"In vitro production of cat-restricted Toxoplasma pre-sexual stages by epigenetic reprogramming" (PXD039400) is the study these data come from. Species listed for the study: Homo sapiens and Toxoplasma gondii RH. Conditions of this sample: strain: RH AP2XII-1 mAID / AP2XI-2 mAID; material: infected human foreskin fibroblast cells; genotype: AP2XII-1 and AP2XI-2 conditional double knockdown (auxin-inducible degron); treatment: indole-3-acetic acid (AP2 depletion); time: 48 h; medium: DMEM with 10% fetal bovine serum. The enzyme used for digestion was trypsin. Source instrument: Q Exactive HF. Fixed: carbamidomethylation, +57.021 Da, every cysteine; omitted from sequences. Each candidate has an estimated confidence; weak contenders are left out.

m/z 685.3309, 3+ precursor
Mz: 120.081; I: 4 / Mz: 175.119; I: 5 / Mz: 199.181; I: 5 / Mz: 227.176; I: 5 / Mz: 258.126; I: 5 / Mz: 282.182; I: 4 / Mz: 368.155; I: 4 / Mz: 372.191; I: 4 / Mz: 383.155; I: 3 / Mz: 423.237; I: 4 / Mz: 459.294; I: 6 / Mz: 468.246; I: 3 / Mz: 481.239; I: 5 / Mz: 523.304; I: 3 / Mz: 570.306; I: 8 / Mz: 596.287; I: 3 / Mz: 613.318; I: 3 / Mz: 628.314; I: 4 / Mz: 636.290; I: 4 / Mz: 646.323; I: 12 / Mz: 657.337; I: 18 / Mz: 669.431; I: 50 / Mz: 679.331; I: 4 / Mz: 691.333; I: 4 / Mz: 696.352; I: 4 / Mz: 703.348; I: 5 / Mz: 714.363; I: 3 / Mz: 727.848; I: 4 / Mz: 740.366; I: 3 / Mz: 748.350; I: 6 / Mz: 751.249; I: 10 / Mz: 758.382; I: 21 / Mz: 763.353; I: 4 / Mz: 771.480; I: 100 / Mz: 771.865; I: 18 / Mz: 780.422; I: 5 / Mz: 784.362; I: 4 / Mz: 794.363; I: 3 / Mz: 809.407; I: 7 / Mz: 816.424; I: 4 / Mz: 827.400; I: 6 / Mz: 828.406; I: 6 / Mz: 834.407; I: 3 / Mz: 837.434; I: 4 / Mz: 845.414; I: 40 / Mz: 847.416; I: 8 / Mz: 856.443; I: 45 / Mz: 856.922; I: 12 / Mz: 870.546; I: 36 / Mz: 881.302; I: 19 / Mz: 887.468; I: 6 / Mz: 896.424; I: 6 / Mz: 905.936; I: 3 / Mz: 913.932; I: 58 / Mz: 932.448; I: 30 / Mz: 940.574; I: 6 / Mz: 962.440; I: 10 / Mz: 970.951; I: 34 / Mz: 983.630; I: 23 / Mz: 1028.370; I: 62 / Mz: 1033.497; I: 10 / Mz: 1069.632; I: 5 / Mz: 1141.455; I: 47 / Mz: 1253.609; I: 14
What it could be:
* LNDGLSATLNTSSTSFTFR and a sodium ion in place of a proton (+21.982 Da), position not fixed by the fragments: highly likely
Labelled peaks:
Mz: 120.081; I: 4; ion: immonium F / Mz: 175.119; I: 5; ion: y1 / Mz: 199.181; I: 5; ion: ? / Mz: 227.176; I: 5; ion: ? / Mz: 258.126; I: 5; ion: ? / Mz: 282.182; I: 4; ion: ? / Mz: 368.155; I: 4; ion: ? / Mz: 372.191; I: 4; ion: ? / Mz: 383.155; I: 3; ion: ? / Mz: 423.237; I: 4; ion: y3 / Mz: 459.294; I: 6; ion: ? / Mz: 468.246; I: 3; ion: ? / Mz: 481.239; I: 5; ion: ? / Mz: 523.304; I: 3; ion: ? / Mz: 570.306; I: 8; ion: y4 / Mz: 596.287; I: 3; ion: ? / Mz: 613.318; I: 3; ion: ? / Mz: 628.314; I: 4; ion: ? / Mz: 636.290; I: 4; ion: ? / Mz: 646.323; I: 12; ion: ? / Mz: 657.337; I: 18; ion: y5 / Mz: 669.431; I: 50; ion: ? / Mz: 679.331; I: 4; ion: precursor-H2O+++ / Mz: 691.333; I: 4; ion: ? / Mz: 696.352; I: 4; ion: ? / Mz: 703.348; I: 5; ion: ? / Mz: 714.363; I: 3; ion: ? / Mz: 727.848; I: 4; ion: ? / Mz: 740.366; I: 3; ion: y6-H2O / Mz: 748.350; I: 6; ion: ? / Mz: 751.249; I: 10; ion: ? / Mz: 758.382; I: 21; ion: y6 / Mz: 763.353; I: 4; ion: ? / Mz: 771.480; I: 100; ion: ? / Mz: 771.865; I: 18; ion: ? / Mz: 780.422; I: 5; ion: ? / Mz: 784.362; I: 4; ion: ? / Mz: 794.363; I: 3; ion: b8 / Mz: 809.407; I: 7; ion: ? / Mz: 816.424; I: 4; ion: ? / Mz: 827.400; I: 6; ion: y7-H2O / Mz: 828.406; I: 6; ion: y7-H2O isotope / Mz: 834.407; I: 3; ion: ? / Mz: 837.434; I: 4; ion: ? / Mz: 845.414; I: 40; ion: y7 / Mz: 847.416; I: 8; ion: ? / Mz: 856.443; I: 45; ion: ? / Mz: 856.922; I: 12; ion: ? / Mz: 870.546; I: 36; ion: ? / Mz: 881.302; I: 19; ion: ? / Mz: 887.468; I: 6; ion: ? / Mz: 896.424; I: 6; ion: ? / Mz: 905.936; I: 3; ion: ? / Mz: 913.932; I: 58; ion: y17++ / Mz: 932.448; I: 30; ion: y8 / Mz: 940.574; I: 6; ion: ? / Mz: 962.440; I: 10; ion: y18-NH3++ / Mz: 970.951; I: 34; ion: y18++ / Mz: 983.630; I: 23; ion: ? / Mz: 1028.370; I: 62; ion: ? / Mz: 1033.497; I: 10; ion: y9 / Mz: 1069.632; I: 5; ion: ? / Mz: 1141.455; I: 47; ion: ? / Mz: 1253.609; I: 14; ion: ?